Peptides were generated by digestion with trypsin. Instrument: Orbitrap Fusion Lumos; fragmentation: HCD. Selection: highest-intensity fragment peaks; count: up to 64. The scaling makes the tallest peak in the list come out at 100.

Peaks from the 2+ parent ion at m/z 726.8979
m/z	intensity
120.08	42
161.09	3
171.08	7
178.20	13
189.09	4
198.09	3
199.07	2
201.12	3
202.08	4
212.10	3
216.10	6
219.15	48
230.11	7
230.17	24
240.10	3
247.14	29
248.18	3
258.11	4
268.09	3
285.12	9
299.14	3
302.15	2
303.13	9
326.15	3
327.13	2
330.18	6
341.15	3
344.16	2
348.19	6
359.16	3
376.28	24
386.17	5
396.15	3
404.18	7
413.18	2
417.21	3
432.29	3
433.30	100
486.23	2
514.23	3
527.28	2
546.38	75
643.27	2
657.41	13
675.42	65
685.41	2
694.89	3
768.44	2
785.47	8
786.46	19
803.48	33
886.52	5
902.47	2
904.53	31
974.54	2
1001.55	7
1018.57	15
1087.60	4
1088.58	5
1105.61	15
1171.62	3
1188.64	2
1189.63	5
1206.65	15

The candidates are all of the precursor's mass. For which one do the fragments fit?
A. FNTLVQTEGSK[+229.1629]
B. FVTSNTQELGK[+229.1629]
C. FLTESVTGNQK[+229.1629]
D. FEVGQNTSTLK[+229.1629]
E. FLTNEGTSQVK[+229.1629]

B
How many b and y ions match? 1 for A, 11 for B, 1 for C, 1 for D and 1 for E.

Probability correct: 99%
Matched peaks: Imm-F 120.08, int(TS-CO) 161.09, int(TS-H2O) 171.08, int(TS) 189.09, int(NT-H2O) 198.09, int(VT) 201.12, int(SN) 202.08, int(TQ-H2O) 212.10, int(NT) 216.10, a2 219.15, int(TQ) 230.11, tag ion 230.17, int(QE-H2O) 240.10, b2 247.14, int(QE) 258.11, int(TSN-H2O) 285.12, int(TSN) 303.13, int(NTQ-H2O) 326.15, b3-H2O 330.18, int(TQE-H2O) 341.15, int(NTQ) 344.16, b3 348.19, int(TQE) 359.16, y1 376.28, int(TSNT) 404.18, b4-H2O 417.21, y2 433.30, y3 546.38, y4-H2O 657.41, y4 675.42, y5-H2O 785.47, y5-NH3 786.46, y5 803.48, y6-H2O 886.52, y6 904.53, y7-NH3 1001.55, y7 1018.57, y8-H2O 1087.60, y8-NH3 1088.58, y8 1105.61, y9-H2O 1188.64, y9-NH3 1189.63, y9 1206.65